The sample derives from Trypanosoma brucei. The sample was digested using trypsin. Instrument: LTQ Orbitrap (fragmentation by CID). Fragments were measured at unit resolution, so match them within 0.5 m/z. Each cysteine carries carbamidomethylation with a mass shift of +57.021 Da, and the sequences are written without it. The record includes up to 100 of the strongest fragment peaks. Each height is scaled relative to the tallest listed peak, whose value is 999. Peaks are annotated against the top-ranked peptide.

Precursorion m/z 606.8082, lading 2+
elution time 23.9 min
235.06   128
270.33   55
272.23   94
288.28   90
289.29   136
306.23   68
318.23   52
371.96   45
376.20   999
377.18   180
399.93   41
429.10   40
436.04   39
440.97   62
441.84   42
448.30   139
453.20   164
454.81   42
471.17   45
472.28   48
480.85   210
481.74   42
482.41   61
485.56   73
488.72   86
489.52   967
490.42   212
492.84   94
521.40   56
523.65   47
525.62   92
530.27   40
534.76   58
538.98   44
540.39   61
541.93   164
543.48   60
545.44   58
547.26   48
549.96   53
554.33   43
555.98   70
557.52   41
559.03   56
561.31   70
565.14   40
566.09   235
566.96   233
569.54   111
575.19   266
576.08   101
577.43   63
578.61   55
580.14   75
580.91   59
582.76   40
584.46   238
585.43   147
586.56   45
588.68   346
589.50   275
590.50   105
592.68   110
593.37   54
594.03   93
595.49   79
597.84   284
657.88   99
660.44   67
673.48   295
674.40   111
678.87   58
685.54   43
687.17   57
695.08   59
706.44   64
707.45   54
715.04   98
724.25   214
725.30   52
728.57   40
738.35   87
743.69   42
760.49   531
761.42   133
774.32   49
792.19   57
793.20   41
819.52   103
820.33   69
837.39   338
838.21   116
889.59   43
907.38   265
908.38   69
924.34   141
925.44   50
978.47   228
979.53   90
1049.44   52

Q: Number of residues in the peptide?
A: The peptide has 11 residues.

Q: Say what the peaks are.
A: 235.06 = b2, 272.23 = y2-NH3, 288.28 = b3-H2O, 289.29 = y2, 306.23 = b3, 376.20 = y3, 377.18 = y3+i, 453.20 = b4, 472.28 = y4-NH3, 489.52 = y4, 490.42 = y4+i, 525.62 = y10²⁺, 597.84 = prec-H2O²⁺, 673.48 = y6, 674.40 = y6+i, 724.25 = b7, 725.30 = b7+i, 760.49 = y7, 761.42 = y7+i, 819.52 = b8-H2O, 820.33 = b8-H2O+i, 837.39 = b8, 838.21 = b8+i, 907.38 = y8, 908.38 = y8+i, 924.34 = b9, 925.44 = b9+i, 978.47 = y9, 979.53 = y9+i

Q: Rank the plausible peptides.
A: YAAM[+15.9949]SALLSNR (0.99)

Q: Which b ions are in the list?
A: b2, b3, b4, b7, b8 and b9.

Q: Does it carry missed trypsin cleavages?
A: No.

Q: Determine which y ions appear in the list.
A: y2, y3, y4, y6, y7, y8, y9 and y10.